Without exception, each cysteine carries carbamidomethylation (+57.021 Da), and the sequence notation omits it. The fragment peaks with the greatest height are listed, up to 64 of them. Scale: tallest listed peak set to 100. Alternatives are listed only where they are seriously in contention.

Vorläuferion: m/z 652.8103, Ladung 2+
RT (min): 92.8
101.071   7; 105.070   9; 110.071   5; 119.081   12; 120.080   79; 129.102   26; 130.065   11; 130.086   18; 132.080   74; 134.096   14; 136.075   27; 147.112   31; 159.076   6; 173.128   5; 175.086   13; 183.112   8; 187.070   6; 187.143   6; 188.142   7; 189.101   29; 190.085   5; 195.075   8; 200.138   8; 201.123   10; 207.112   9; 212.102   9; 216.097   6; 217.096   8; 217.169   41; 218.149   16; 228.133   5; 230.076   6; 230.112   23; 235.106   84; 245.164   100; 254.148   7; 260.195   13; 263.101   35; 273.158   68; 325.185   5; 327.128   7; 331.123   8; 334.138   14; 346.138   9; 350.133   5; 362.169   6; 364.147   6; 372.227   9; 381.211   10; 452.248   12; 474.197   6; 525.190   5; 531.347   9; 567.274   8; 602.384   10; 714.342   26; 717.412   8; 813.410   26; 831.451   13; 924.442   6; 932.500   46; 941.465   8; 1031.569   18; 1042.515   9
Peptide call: DFTQVFDAYAK
Probability: 0.99
Monoisotopic mass: 1303.6085 Da
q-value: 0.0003
Protein's organism: Brugia malayi
Order not shown by the fragments: D1-F2
Matched peaks:
- imm Q, 101.071
- imm F, 120.080
- y(1)-H2O, 129.102
- y(1)-NH3, 130.086
- imm Y, 136.075
- y(1), 147.112
- y(2)-H2O, 200.138
- y(2)-NH3, 201.123
- y(2), 218.149
- a(2), 235.106
- b(2), 263.101
- internal FDA, 334.138
- b(3)-H2O, 346.138
- internal DAY, 350.133
- internal VFD, 362.169
- b(3), 364.147
- y(3), 381.211
- y(4), 452.248
- b(4)-H2O, 474.197
- y(5), 567.274
- y(6), 714.342
- y(7), 813.410
- y(8)-NH3, 924.442
- y(8), 941.465
- y(9), 1042.515

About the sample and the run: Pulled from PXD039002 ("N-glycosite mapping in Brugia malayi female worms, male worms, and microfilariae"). Source species: Brugia malayi. The study maps N-linked glycosylation sites across the proteome of the filarial parasite Brugia malayi at three host stages: adult female worms, adult male worms and microfilariae. Tryptic peptides were deglycosylated with PNGase F in 18O water, either without enrichment (total) or after Fbs1-GYR enrichment of N-glycopeptides. Each stage sample was a pooled lysate analysed in technical triplicate. Conditions of this sample: material: microfilariae; time: microfilariae; treatment: PNGase F deglycosylation in 18O water; extract: total tryptic peptides (no enrichment). Digestion was done with trypsin. Tandem mass spectra were obtained on Q Exactive by means of HCD fragmentation.